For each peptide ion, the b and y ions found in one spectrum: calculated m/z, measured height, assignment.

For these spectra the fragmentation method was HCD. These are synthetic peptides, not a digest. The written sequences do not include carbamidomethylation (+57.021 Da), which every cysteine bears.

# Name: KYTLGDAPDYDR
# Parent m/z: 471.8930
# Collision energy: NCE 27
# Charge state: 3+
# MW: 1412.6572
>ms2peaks
175.119(7) y1
227.108(1) y3²⁺
253.652(1) b4²⁺
282.163(1) b5²⁺
284.622(1) y4²⁺
290.146(2) y2
292.166(3) b2
333.148(100) y5²⁺
339.676(2) b6²⁺
368.667(4) y6²⁺
375.195(1) b7²⁺
393.213(3) b3
423.721(1) b8²⁺
453.209(21) y3
506.297(5) b4
511.233(1) y9²⁺
563.319(5) b5
568.236(35) y4
665.289(56) y5
678.346(41) b6
736.326(2) y6
749.383(16) b7
846.436(1) b8
851.353(1) y7
908.374(1) y8
961.463(1) b9

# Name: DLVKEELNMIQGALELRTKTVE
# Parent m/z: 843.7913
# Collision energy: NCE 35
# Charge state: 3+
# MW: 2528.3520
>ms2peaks
148.060(100) y1
229.118(42) b2
247.129(14) y2
328.187(10) b3
471.251(17) b8²⁺
536.771(7) b9²⁺
672.878(11) y12²⁺
685.853(7) b12²⁺
714.367(9) b6
729.420(11) y13²⁺
733.420(6) y6
827.451(15) b7
846.504(15) y7
851.961(8) y15²⁺
941.494(35) b8
975.547(16) y8
1037.546(14) y18²⁺
1072.534(26) b9
1088.631(14) y9
1101.594(12) y19²⁺
1185.618(8) b10
1216.690(37) y11
1344.748(17) y12

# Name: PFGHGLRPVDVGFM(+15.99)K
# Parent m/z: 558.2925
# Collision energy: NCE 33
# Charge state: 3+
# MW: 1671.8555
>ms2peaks
147.113(62) y1
245.128(37) b2
294.148(30) y2
302.150(15) b3
383.211(10) b7²⁺
439.209(14) b4
441.217(9) y3
496.230(7) b5
498.238(9) y4
538.785(26) b10²⁺
588.320(17) b11²⁺
589.324(13) y10²⁺
597.307(32) y5
609.314(12) b6
616.830(51) b12²⁺
617.834(37) y11²⁺
686.364(26) y12²⁺
690.365(31) b13²⁺
714.874(96) y13²⁺
788.409(100) y14²⁺
811.402(8) y7
908.455(9) y8

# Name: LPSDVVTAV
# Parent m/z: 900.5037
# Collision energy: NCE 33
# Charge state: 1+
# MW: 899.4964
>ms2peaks
189.123(4) y2
211.144(19) b2
290.171(4) y3
298.176(12) b3
413.203(100) b4
512.271(84) b5
611.340(29) b6
712.388(6) b7
783.425(6) b8
787.420(3) y8

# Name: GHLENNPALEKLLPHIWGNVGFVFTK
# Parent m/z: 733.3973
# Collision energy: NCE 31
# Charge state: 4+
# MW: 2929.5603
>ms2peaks
147.113(20) y1
195.088(63) b2
219.111(5) b4²⁺
248.160(13) y2
308.172(21) b3
333.154(6) b6²⁺
381.680(12) b7²⁺
395.229(13) y3
417.199(10) b8²⁺
437.214(7) b4
494.297(7) y4
551.257(5) b5
555.302(48) b15³⁺
592.997(17) b16³⁺
602.309(12) b11²⁺
634.345(10) y11²⁺
658.852(14) b12²⁺
665.300(37) b6
698.387(20) y6
702.875(8) y12²⁺
712.045(7) b19³⁺
715.394(47) b13²⁺
751.401(24) y13²⁺
763.920(20) b14²⁺
832.449(100) b15²⁺
864.485(6) y15²⁺
888.991(39) b16²⁺
911.499(12) y8
928.533(7) y16²⁺
958.520(12) y25³⁺
968.520(36) y9
1154.599(70) y10
1267.683(6) y11
1501.795(6) y13

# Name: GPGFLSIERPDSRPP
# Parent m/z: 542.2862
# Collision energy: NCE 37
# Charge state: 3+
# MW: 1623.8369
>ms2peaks
116.071(42) y1
155.081(37) b2
212.103(21) b3
213.123(35) y2
412.722(12) y7²⁺
456.257(45) y4
533.786(10) y9²⁺
577.302(75) y10²⁺
633.844(58) y11²⁺
668.336(18) y6
707.378(36) y12²⁺
735.889(100) y13²⁺

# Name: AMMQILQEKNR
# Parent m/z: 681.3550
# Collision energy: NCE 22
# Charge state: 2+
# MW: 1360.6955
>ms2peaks
175.119(11) y1
203.085(14) b2
289.162(17) y2
417.257(17) y3
462.184(21) b4
580.316(100) y9²⁺
674.358(21) y5
787.442(62) y6
900.526(35) y7
1028.585(13) y8

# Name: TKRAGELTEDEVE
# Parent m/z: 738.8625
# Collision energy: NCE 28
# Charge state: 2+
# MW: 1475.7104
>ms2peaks
148.060(10) y1
230.150(1) b2
247.129(18) y2
376.171(2) y3
378.722(1) b7²⁺
386.251(3) b3
429.246(1) b8²⁺
457.288(1) b4
491.198(1) y4
493.767(4) b9²⁺
514.310(1) b5
551.280(34) b10²⁺
615.802(100) b11²⁺
620.241(1) y5
643.352(7) b6
665.336(78) b12²⁺
688.339(1) y12²⁺
721.289(1) y6
756.436(8) b7
834.373(1) y7
857.484(6) b8
986.527(9) b9
1101.553(10) b10
1230.596(21) b11
1247.575(2) y11
1329.664(3) b12

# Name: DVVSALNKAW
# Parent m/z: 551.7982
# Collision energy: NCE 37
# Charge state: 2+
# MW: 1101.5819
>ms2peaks
205.097(17) y1
215.103(100) b2
276.134(5) y2
314.171(21) b3
395.216(1) y7²⁺
401.203(4) b4
404.229(21) y3
472.240(4) b5
518.272(15) y4
585.324(33) b6
631.356(10) y5
699.367(1) b7
702.393(9) y6
789.425(17) y7
888.494(4) y8
898.499(4) b9

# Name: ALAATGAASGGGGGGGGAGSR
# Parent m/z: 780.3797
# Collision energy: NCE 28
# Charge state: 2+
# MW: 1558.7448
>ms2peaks
185.128(5) b2
256.166(38) b3
319.172(8) y3
327.203(30) b4
428.250(10) b5
485.272(10) b6
502.729(5) y14²⁺
504.252(3) y6
556.309(14) b7
561.274(4) y7
617.282(15) y17²⁺
618.295(7) y8
627.346(19) b8
652.801(15) y18²⁺
675.317(14) y9
714.378(9) b9
732.338(18) y10
789.360(30) y11
846.381(72) y12
933.413(100) y13
1004.450(44) y14
1075.488(10) y15
1132.509(25) y16
1170.550(46) b17
1233.557(39) y17
1304.594(12) y18
1375.631(4) y19

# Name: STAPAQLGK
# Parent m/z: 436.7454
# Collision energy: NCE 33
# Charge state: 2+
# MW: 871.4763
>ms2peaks
147.113(17) y1
189.087(24) b2
204.134(12) y2
307.187(69) y6²⁺
317.218(21) y3
342.706(5) y7²⁺
445.277(15) y4
516.314(32) y5
613.367(100) y6
684.404(41) y7
785.452(1) y8

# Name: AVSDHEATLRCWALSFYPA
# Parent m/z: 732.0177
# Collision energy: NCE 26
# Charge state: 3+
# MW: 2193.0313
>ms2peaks
171.113(1) b2
187.108(100) y2
258.145(1) b3
350.171(7) y3
510.231(1) b5
639.273(1) b6
710.310(2) b7
713.830(3) b12²⁺
749.349(10) b13²⁺
805.891(15) b14²⁺
849.407(27) b15²⁺
922.941(28) b16²⁺
968.954(1) y16²⁺
1004.473(56) b17²⁺